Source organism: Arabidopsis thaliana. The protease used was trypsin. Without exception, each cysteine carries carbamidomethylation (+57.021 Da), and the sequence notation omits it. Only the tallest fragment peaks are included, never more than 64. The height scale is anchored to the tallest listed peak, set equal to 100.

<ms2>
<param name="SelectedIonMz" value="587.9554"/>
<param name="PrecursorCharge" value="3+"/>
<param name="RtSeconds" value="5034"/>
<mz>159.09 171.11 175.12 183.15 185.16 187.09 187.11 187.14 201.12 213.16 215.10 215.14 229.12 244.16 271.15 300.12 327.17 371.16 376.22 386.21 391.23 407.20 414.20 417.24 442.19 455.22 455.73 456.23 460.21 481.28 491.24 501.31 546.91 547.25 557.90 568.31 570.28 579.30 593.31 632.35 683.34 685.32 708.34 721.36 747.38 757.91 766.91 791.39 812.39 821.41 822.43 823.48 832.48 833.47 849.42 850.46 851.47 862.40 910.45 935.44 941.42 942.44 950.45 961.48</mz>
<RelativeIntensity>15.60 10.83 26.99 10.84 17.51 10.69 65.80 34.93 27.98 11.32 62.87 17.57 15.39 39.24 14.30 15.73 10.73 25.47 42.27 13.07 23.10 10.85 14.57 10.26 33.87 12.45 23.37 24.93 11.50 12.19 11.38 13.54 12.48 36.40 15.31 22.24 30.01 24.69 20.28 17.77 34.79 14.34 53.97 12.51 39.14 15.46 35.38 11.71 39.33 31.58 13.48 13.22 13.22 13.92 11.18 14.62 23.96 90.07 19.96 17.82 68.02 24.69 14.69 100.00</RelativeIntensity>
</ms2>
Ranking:
1. NRPLSDEELDAMFPK | firm, 99%
PTMs: none; Chemical formula: C76H120N20O26S; Theoretical neutral mass: 1760.8403 Da; Intensity explained: 23%; Measured neutral mass: 1760.844 Da; Residues whose order the peaks leave open: N1-R2, P3-L4, A11-M12, P14-K15
Peak annotations: y2 at 244.16; b2 at 271.15; y3 at 391.23; b4 at 481.28; b5 at 568.31; y5 at 593.31; b6 at 683.34; y6 at 708.34; b7 at 812.39; y7 at 821.41; b8 at 941.42; y8 at 950.45